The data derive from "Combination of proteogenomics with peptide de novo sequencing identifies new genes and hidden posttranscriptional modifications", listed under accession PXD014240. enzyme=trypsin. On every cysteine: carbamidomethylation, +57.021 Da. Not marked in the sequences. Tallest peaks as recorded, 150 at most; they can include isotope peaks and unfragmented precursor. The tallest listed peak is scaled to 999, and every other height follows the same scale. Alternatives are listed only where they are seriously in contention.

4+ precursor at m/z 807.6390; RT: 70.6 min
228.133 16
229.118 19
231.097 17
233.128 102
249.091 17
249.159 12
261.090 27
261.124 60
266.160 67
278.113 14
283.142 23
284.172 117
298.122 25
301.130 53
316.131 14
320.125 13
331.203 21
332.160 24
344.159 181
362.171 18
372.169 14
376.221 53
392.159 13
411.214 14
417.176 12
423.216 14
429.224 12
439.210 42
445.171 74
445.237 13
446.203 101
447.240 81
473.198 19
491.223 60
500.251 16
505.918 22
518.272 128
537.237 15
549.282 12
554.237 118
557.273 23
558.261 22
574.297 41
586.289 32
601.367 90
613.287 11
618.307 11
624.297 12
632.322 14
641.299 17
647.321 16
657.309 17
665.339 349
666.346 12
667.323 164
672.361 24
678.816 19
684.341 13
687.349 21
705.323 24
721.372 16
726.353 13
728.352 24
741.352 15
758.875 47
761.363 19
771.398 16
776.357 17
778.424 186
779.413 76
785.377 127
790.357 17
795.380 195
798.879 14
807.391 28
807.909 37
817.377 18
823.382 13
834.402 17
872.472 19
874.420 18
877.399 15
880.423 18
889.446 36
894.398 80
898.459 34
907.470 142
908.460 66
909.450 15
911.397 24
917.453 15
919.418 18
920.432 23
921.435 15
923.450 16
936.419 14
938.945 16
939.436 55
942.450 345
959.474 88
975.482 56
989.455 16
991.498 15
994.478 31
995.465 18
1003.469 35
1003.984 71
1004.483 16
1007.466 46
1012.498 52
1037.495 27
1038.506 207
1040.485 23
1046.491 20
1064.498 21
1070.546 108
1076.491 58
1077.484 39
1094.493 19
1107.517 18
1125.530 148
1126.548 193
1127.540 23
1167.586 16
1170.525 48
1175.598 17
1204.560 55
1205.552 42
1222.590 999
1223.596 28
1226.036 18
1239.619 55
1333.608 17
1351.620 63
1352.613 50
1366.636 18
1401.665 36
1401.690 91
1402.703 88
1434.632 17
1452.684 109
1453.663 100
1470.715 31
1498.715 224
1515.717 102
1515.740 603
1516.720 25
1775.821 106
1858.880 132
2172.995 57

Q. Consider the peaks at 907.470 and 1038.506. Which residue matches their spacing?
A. The gap equals 131.036 and corresponds to methionine (M), which has a residue mass of 131.040.

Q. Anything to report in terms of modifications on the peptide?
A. No, none.

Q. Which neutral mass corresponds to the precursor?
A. 3226.527 Da, calculated as (m/z − 1.00728) × 4.

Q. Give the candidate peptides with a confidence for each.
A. MGLHDLQFKPAYNPYTEPSMEIFAYHK
Match confidence: 99%

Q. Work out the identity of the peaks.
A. 229.12 internal DL, 231.10 internal TE, 233.13 internal PY-CO, 261.09 internal ME, 261.12 internal PY, 266.16 y2-H2O+, 278.11 internal YN, 284.17 y2+, 298.12 internal PSM-H2O, 301.13 internal YH, 316.13 internal PSM, 332.16 internal PAY, 344.16 internal PYT-H2O, 362.17 internal PYT, 372.17 internal AYH, 411.21 a4+, 429.22 y3-H2O+, 439.21 b4+, 445.24 y7-H2O++, 446.20 internal PAYN, 447.24 y3+, 505.92 b13+++, 518.27 y4+, 554.24 b5+, 558.26 internal PSMEI, 665.34 y5+, 666.35 y5+ iso1, 667.32 b6+, 705.32 internal PSMEIF, 778.42 y6+, 795.38 b7+, 817.38 b21+++, 889.45 y7-H2O+, 907.47 y7+, 938.95 b16++, 942.45 b8+, 994.48 b17-H2O++, 995.47 y16++, 1003.47 b17++, 1038.51 y8+, 1070.55 b9+, 1107.52 y9-H2O+, 1125.53 y9+, 1167.59 b10+, 1222.59 y10+, 1223.60 y10+ iso1, 1333.61 y11-H2O+, 1351.62 y11+, 1352.61 y11+ iso1, 1401.69 b12+, 1402.70 b12+ iso1, 1452.68 y12+, 1498.72 b13-NH3+, 1515.74 b13+, 1858.88 b16-H2O+, 2173.00 b19-NH3+

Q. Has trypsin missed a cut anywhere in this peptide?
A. The peptide contains none.

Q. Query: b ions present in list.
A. b4, b5, b6, b7, b8, b9, b10, b12, b13, b16, b17 and b21.

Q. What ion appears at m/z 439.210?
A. m/z 439.210 is labelled b4+, which refers to the first 4 residues (MGLH), charge 1+.